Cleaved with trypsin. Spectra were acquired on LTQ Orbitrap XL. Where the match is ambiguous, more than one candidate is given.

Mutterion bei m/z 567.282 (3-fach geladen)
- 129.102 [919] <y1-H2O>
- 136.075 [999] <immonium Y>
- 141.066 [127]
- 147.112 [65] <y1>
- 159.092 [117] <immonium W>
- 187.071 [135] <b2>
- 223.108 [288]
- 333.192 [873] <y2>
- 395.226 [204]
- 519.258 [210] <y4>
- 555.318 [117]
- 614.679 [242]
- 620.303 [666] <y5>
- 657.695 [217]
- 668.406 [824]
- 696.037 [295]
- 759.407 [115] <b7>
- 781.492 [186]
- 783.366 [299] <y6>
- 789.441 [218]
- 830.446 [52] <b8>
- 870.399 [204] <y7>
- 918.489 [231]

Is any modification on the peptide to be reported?
None to report.

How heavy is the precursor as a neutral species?
By the relation M = (m/z − 1.00728) × 3, M is 1698.824 Da.

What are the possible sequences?
ADLKPFSASYTADWK (very high, 99%)